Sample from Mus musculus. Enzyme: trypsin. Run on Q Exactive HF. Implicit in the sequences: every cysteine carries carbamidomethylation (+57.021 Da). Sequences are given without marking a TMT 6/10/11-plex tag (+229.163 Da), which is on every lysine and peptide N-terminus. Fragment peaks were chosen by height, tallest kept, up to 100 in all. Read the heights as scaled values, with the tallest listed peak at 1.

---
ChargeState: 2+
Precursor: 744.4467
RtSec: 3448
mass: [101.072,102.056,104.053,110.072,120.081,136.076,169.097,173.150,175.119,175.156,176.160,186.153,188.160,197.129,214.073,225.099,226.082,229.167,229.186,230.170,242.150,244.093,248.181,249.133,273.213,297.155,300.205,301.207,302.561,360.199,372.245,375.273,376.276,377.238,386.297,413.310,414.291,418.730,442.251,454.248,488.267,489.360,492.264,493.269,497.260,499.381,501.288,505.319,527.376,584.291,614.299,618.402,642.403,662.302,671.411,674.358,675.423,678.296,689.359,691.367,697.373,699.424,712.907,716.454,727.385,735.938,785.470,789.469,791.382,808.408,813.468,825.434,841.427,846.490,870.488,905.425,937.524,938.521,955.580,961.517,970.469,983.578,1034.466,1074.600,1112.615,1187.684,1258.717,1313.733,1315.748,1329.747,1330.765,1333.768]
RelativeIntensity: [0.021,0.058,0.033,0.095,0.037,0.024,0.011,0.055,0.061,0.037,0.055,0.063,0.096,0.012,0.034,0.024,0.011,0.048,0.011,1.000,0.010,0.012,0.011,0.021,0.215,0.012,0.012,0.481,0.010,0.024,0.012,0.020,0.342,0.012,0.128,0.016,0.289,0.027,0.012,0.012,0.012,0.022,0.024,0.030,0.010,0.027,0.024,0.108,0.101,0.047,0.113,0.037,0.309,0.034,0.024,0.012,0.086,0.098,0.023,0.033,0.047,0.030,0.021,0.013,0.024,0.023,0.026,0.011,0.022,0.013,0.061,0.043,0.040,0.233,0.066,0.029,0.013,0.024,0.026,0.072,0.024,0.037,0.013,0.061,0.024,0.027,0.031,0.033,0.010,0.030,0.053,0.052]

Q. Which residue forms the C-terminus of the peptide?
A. Lysine, K.

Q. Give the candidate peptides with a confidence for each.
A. AILDGNGLEK
Probability correct: 0.99

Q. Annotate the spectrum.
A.
Imm-E 102.056
cleaved tag 230.170
a1 273.213
b1 301.207
y1 376.276
a2 386.297
b2 414.291
a3 499.381
y2 505.319
b3 527.376
y3 618.402
b4 642.403
y4 675.423
b5 699.424
prec-NH3^2+ 735.938
a6 785.470
y5 789.469
b6 813.468
y6 846.490
b7 870.488
a8 955.580
y7 961.517
b8 983.578
y8 1074.600
b9 1112.615
y9 1187.684
Probable co-eluting peptide: M(ox)EGDLNEMEIQLSHANR (3+, m/z 744.69): y1 175.119, y3 360.199, y4 497.260, y5 584.291, b4 678.296, y6 697.373, b5 791.382, y7 825.434, b6 905.425, y8 938.521, b7 1034.466